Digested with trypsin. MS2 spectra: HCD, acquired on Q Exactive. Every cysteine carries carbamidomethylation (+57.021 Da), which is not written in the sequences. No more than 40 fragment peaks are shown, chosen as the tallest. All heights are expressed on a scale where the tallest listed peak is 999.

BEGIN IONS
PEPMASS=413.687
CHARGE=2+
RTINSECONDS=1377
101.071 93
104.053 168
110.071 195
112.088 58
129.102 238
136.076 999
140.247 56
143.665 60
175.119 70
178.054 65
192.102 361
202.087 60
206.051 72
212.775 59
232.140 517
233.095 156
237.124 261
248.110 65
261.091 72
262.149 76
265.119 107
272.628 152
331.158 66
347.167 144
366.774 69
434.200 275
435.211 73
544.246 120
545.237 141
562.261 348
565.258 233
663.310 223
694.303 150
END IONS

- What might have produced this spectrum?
  YTQSN[+0.9840]GR (prob. 0.99)

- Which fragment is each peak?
  Imm-Y at 136.076; y2 at 232.140; y5 at 562.261; y4 at 434.200; a2 at 237.124; y6 at 663.310; y5-H2O++ at 272.628; y3 at 347.167; y5-NH3 at 545.237; y5-H2O at 544.246; b2 at 265.119; Imm-Q at 101.071; y1 at 175.119; Imm-R-NH3 at 112.088

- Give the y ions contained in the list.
  y1, y2, y3, y4, y5 and y6.

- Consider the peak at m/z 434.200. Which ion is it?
  The peak at m/z 434.200 is the ion y4, which here means the last 4 residues (SNGR), charge 1+.

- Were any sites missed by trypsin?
  Missed cleavages: none.

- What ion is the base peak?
  What appears at m/z 136.076 is Imm-Y, namely the immonium ion of tyrosine.